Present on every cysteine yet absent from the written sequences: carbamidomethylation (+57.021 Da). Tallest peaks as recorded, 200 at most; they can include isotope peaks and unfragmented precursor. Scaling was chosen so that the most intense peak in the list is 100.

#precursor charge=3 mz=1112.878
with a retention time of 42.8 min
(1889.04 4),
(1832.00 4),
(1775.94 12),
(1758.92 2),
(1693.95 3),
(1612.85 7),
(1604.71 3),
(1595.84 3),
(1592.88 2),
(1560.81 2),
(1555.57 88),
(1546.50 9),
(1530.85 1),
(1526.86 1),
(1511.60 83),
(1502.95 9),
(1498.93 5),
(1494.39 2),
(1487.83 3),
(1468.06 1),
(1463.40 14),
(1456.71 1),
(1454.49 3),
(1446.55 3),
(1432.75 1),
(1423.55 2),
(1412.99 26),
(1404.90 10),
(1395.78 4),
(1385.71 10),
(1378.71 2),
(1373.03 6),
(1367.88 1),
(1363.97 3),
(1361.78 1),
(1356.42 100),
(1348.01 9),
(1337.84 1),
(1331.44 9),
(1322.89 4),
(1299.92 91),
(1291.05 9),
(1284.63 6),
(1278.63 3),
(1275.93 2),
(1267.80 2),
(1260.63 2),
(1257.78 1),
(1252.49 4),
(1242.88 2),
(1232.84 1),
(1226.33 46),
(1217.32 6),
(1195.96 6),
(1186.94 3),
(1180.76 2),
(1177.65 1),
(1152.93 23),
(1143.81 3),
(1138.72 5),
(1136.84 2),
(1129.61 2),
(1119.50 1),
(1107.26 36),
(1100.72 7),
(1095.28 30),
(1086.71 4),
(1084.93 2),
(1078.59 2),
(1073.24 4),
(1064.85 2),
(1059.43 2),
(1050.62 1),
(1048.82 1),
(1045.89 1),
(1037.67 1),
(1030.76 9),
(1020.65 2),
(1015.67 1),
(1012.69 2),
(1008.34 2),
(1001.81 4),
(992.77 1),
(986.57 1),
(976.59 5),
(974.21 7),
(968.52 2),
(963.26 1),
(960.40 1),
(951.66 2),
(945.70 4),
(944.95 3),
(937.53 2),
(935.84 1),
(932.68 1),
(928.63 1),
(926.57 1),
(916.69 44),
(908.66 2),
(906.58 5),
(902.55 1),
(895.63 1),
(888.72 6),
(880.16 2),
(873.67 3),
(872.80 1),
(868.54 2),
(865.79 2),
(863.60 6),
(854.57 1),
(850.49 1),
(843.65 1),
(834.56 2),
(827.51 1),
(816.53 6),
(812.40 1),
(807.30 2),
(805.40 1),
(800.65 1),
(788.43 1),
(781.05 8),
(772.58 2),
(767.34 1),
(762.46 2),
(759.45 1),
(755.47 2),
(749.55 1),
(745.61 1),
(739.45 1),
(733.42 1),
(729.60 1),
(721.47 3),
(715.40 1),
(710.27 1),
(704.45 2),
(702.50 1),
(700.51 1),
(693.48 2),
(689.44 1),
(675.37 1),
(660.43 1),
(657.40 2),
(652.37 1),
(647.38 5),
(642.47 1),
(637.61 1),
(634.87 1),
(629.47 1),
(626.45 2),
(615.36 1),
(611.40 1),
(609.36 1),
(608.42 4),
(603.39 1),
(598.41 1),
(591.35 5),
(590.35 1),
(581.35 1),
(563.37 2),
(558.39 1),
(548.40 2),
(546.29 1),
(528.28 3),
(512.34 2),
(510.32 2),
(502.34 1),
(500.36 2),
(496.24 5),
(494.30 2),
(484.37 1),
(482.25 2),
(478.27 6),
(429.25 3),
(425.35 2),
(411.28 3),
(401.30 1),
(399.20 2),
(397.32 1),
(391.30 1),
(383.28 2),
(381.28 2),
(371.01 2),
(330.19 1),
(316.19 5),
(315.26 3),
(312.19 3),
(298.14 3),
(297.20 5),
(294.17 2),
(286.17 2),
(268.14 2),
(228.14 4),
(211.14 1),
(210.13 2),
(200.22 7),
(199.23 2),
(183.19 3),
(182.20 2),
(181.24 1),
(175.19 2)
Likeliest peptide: QVSPTIIFFDELDSLAPSRGQEMGNNVSER
How sure: high
Mods: none
Chemical formula: C143H226N40O50S
Calculated mass: 3335.6092 Da
Explained intensity: 63%
Bond coverage: 15 of 29
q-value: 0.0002
Precursor neutral mass: 3335.612 Da
Annotation: a2 200.22; b2-H2O 210.13; b2 228.14; b3-H2O 297.20; b3 315.26; b5-NH3 496.24; b6-H2O 608.42; b6-H2O+i 609.36; b7-H2O 721.47; y15^2 816.53; b8-H2O 868.54; y8 906.58; y17^2 916.69; y18^2 974.21; y19^2 1030.76; y20^2 1095.28; precursor-H2O^3 1107.26; y21^2 1152.93; y22^2 1226.33; y23-NH3^2 or y23-H2O^2 1291.05; y23^2 1299.92; y24-NH3^2 1348.01; y24^2 1356.42; y25^2 1412.99; y26^2 1463.40; b13-H2O 1487.83; y27-H2O^2 1502.95; y27^2 1511.60; y28-H2O^2 1546.50; y28^2 1555.57; y29^2 1604.71; y17 1832.00

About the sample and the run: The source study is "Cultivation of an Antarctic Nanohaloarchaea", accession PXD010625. Sample details: run type: fraction series; organism: Candidatus Nanohaloarchaeum antarcticus with Halorubrum lacusprofundi (enrichment co-culture); material: cells (whole cell protein extract); extract: SDS-PAGE gel slice, in-gel trypsin digest; fraction: gel slice 52-95 kDa. Proteolytic enzyme: trypsin. Data were collected on Orbitrap Fusion Lumos. Fragment tolerance: 0.5 m/z.